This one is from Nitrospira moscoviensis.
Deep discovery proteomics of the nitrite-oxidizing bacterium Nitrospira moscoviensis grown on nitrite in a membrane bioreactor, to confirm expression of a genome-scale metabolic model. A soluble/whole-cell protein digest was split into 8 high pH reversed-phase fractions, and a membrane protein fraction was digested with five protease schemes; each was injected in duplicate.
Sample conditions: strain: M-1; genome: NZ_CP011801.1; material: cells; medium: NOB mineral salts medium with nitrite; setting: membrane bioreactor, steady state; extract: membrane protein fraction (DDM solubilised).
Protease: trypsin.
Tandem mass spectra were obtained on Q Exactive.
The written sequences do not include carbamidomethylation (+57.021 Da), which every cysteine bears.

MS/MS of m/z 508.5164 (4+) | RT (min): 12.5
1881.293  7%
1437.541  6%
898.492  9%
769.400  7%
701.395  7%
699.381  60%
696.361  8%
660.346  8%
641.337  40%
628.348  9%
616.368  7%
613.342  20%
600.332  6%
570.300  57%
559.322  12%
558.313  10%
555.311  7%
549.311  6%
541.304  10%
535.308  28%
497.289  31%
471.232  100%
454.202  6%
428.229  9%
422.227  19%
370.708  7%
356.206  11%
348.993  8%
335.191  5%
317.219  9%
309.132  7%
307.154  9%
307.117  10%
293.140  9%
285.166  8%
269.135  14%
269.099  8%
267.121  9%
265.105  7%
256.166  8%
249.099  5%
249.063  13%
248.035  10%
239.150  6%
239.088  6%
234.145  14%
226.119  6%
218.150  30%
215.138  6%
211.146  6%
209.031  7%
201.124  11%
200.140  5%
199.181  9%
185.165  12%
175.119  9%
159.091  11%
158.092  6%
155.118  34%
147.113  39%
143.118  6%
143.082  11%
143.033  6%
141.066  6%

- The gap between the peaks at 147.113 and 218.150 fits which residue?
  Between the peaks lies a gap of 71.037, matching alanine (A), for which the residue mass is 71.037.

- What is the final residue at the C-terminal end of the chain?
  K (lysine).

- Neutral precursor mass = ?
  First m/z − 1.00728, then × 4: 2030.036 Da.

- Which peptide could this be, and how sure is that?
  {"RQADVAAGM[+15.9949]ATRLDGGQVAK": "99%"}

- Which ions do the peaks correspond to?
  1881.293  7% ?
1437.541  6% ?
898.492  9% ?
769.400  7% b8
701.395  7% ?
699.381  60% ?
696.361  8% ?
660.346  8% y13²⁺
641.337  40% b6
628.348  9% ?
616.368  7% ?
613.342  20% a6
600.332  6% ?
570.300  57% b5
559.322  12% y6
558.313  10% y11²⁺
555.311  7% ?
549.311  6% y11-H2O²⁺
541.304  10% ?
535.308  28% ?
497.289  31% ?
471.232  100% b4
454.202  6% b4-NH3
428.229  9% ?
422.227  19% ?
370.708  7% ?
356.206  11% b3
348.993  8% ?
335.191  5% ?
317.219  9% y3
309.132  7% ?
307.154  9% ?
307.117  10% ?
293.140  9% ?
285.166  8% b2
269.135  14% ?
269.099  8% ?
267.121  9% ?
265.105  7% ?
256.166  8% ?
249.099  5% ?
249.063  13% ?
248.035  10% ?
239.150  6% ?
239.088  6% ?
234.145  14% ?
226.119  6% ?
218.150  30% y2
215.138  6% ?
211.146  6% ?
209.031  7% ?
201.124  11% y2-NH3
200.140  5% y2-H2O
199.181  9% ?
185.165  12% ?
175.119  9% ?
159.091  11% ?
158.092  6% ?
155.118  34% ?
147.113  39% y1
143.118  6% ?
143.082  11% ?
143.033  6% ?
141.066  6% ?

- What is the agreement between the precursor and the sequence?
  Against the calculated m/z of 508.5155, the error is +1.9 ppm.

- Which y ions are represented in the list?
  y1, y2, y3, y6, y11 and y13.

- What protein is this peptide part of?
  Lipoprotein (NITMOv2_1444, A0A0K2GA76), residues 133 to 152.

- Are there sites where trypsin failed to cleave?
  n = 2; after R1 and R12.